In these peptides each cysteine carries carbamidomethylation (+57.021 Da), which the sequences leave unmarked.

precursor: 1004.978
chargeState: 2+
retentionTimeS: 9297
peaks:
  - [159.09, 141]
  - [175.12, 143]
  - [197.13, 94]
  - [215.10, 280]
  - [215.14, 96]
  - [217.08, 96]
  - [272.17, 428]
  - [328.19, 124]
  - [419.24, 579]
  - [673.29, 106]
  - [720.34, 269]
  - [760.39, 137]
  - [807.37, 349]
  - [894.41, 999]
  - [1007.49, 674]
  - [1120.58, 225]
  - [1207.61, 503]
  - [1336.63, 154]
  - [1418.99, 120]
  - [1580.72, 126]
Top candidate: VDLTDEESLLSSWDFPR, almost certain
Modified residues: none; Monoisotopic mass: 2007.9426 Da; Explained intensity: 95%; Protein: Melanoma-associated antigen B2 (MAGEB2, O15479); Position in protein: 184-200; Precursor neutral mass: 2007.941 Da; Order not fixed by the main ion series: V1-D2, D5-E6, W13-D14
Fragment annotation:
175.12: y1
272.17: y2
419.24: y3
720.34: y5
807.37: y6
894.41: y7
1007.49: y8
1120.58: y9
1207.61: y10
1336.63: y11
1580.72: y13
215.10: b2
328.19: b3
673.29: b6
197.13: LT-18 internal
215.14: LT internal
217.08: TD internal
159.09: immonium W

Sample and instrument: Biological source: Homo sapiens. Recorded for this sample: strain: U2OS; material: cells. Proteins were cut into peptides with trypsin. Measurements were performed with Q Exactive as the instrument.